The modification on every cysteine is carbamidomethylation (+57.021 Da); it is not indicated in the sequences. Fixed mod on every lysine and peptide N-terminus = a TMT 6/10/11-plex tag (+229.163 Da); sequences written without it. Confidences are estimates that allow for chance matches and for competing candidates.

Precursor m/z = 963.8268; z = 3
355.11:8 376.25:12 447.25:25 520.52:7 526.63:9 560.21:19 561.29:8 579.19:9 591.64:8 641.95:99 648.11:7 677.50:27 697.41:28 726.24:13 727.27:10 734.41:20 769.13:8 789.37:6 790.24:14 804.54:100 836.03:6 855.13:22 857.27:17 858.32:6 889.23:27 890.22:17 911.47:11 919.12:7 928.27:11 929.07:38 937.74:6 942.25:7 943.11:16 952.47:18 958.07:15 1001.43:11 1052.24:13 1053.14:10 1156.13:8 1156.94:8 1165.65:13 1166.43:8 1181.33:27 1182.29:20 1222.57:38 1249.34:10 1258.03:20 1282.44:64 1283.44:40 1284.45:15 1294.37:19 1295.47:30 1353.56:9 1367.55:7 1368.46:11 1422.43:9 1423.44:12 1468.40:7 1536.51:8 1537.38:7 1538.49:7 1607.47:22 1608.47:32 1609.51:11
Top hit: YSVFYYEIQNAPEQACHLAK
Certainty: confident
Modified residues: only the fixed ones; Elemental formula: C127[13C]8H199N29[15N]2O37S; Precursor mass error: +0.4 ppm; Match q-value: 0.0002; Protein's organism: Mus musculus; Order taken from the database: Y1-V3, P12-Q14, C16-H17
Peak annotations: {"560.21": "y3+", "857.27": "y5+", "928.27": "y6+", "1282.44": "y9+", "641.95": "y9++", "1353.56": "y10+", "677.50": "y10++", "734.41": "y11++", "855.13": "y13++", "919.12": "y14++", "1001.43": "y15++", "579.19": "b3+", "726.24": "b4+", "889.23": "b5+", "1052.24": "b6+", "1181.33": "b7+", "1294.37": "b8+", "1422.43": "b9+", "1536.51": "b10+", "769.13": "b10++", "1607.47": "b11+", "804.54": "b11++", "1165.65": "b17++", "1222.57": "b18++", "1258.03": "b19++", "789.37": "y12-H2O++", "1249.34": "y19++ or b19-NH3++", "561.29": "y3+ isotope", "858.32": "y5+ isotope", "890.22": "b5+ isotope", "1053.14": "b6+ isotope", "1182.29": "b7+ isotope", "1283.44": "y9+ isotope", "1537.38": "b10+ isotope"}

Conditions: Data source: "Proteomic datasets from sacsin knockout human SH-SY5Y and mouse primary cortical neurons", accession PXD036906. The sample was prepared from Mus musculus. enzyme=trypsin. For these spectra the fragmentation method was CID. Low-resolution MS/MS; allow 0.5 m/z on fragment masses.